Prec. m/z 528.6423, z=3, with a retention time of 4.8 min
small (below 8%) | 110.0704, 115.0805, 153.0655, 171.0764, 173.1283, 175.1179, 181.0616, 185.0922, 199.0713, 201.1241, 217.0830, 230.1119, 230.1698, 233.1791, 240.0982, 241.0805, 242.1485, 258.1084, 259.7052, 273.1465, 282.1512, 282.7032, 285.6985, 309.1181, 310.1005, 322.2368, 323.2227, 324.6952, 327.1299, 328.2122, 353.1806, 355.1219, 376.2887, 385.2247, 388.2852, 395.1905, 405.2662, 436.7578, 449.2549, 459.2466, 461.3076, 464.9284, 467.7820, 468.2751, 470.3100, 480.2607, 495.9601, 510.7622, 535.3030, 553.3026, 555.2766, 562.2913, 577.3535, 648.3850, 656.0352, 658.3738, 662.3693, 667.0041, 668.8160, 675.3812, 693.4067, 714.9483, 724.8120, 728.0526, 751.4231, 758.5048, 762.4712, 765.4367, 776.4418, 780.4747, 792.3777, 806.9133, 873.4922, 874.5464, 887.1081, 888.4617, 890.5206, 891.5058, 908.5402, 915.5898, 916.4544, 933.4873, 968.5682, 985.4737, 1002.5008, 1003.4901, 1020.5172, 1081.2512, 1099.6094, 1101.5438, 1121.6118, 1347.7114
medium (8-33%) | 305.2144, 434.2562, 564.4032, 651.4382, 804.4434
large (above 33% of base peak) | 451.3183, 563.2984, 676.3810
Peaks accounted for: 451.3183: y1, 564.4032: y2, 282.7032: y2++, 651.4382: y3, 780.4747: y4, 908.5402: y5, 434.2562: b1, 563.2984: b2, 676.3810: b3, 804.4434: b4, 933.4873: b5, 1020.5172: b6, 762.4712: y4-H2O, 890.5206: y5-H2O, 891.5058: y5-NH3, 658.3738: b3-H2O, 916.4544: b5-NH3, 1002.5008: b6-H2O, 1003.4901: b6-NH3, 535.3030: a2, 648.3850: a3, 776.4418: a4, 173.1283: internal SL-CO, 199.0713: internal ES-H2O, 201.1241: internal SL, 217.0830: internal ES, 230.1119: internal QE-CO, 240.0982: internal QE-H2O, 242.1485: internal IQ, 258.1084: internal QE, 305.2144: cleaved tag
Interpretation: [TMTpro]-EEIQESLK[TMTpro]
Estimated confidence: high, 99%
Close rivals: n/a
PTMs: a TMTpro tag on the N-terminus and a TMTpro tag on K8
Molecular formula: C57[13C]14H120N12[15N]4O23
Share of listed intensity explained: 72%
Backbone bonds with an ion: 7 of 7
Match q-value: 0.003
Organism: Homo sapiens
Observed mass: 1582.905 Da
Specificity: one end was not made by the enzyme

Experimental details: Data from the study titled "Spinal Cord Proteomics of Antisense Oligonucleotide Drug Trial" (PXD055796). Species sampled: Homo sapiens. Conditions of this sample: run type: fraction series; material: spinal cord tissue; extract: high-pH reversed-phase peptide fraction; fraction: 54. The enzyme used for digestion was trypsin. The measurements used Orbitrap Astral as the mass spectrometer and HCD for fragmentation.